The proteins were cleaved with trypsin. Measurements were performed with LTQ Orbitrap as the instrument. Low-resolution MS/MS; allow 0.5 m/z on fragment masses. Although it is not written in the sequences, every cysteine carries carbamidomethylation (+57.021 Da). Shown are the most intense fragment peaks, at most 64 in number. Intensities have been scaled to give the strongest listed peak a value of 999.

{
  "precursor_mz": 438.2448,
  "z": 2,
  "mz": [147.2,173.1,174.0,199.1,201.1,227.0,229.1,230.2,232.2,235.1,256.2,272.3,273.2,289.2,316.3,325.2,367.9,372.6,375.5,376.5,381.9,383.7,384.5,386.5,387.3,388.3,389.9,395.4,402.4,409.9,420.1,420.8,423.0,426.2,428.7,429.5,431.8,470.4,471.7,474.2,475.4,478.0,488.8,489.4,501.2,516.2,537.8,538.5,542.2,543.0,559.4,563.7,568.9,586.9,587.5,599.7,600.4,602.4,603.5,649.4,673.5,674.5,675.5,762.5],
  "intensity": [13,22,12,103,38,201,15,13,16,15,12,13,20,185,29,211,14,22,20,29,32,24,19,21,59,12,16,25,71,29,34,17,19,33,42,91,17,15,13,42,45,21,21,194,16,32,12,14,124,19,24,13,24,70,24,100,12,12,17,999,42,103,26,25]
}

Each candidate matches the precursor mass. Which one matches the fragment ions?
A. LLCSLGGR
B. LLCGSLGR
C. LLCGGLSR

A, LLCSLGGR.

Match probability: 99%
Ions assigned:
- 649.4: y6
- 325.2: y6^2+
- 489.4: y5
- 289.2: y3
- 429.5: precursor-18^2+
- 402.4: y4
- 387.3: b3
- 474.2: b4
- 673.5: a7
- 381.9: y7^2+
- 762.5: y7
- 559.4: a5
- 587.5: b5
- 388.3: b3 iso1